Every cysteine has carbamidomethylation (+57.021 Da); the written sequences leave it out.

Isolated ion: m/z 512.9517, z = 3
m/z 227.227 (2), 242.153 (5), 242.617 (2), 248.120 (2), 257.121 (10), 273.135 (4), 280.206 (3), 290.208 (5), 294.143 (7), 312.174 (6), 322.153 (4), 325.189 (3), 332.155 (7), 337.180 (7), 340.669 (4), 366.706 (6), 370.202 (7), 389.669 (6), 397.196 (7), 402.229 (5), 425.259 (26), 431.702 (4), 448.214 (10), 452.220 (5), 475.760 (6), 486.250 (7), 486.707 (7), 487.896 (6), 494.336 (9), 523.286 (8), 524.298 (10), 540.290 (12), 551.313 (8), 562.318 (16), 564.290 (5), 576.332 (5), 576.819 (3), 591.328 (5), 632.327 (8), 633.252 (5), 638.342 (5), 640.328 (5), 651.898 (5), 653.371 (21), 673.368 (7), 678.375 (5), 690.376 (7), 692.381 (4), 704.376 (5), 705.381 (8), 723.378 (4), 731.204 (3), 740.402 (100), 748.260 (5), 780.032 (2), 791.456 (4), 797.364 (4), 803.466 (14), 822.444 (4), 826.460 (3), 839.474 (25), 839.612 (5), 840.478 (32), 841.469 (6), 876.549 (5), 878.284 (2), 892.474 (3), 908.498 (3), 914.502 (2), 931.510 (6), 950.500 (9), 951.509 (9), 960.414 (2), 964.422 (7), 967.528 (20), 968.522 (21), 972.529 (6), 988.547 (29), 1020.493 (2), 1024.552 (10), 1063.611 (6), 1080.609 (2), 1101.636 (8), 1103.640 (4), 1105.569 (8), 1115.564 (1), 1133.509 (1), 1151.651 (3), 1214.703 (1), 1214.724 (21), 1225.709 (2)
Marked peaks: 425.26 -> y3+, 475.76 -> y8-NH3++, 540.29 -> y4+, 576.33 -> y10++, 653.37 -> y5+, 673.37 -> b13-NH3++, 723.38 -> y6-NH3+, 740.40 -> y6+, 822.44 -> y7-NH3+, 839.47 -> y7+, 950.50 -> y8-NH3+, 951.51 -> y8-NH3+ iso1, 967.53 -> y8+, 1080.61 -> y9+, 1151.65 -> y10+
Leading candidate: SLGQALQVSIDHLR [almost certain]
Formula: C66H113N21O21; Calculated mass: 1535.8420 Da; Mass error: -5.7 ppm; Cleavages seen: 8 of 13; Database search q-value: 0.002; Source protein: Prominin-2 (Prom2, Q3UUY6); Protein's organism: Mus musculus; Observed mass: 1535.833 Da; Cleavage: one end was not made by the enzyme; Order not shown by the fragments: S1-Q4, H12-R14

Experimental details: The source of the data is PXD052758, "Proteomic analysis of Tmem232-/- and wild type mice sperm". Source organism: Mus musculus. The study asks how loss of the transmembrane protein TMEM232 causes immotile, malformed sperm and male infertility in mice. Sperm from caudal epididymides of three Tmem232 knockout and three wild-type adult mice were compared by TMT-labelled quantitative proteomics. Experimental condition: material: sperm from caudal epididymis; time: 8 weeks old; multiplexed genotypes: Tmem232 knockout and wild type. Protein cleavage by trypsin. MS used: timsTOF Pro. Where isotope peaks gave a fragment's charge, it was converted to its singly charged m/z.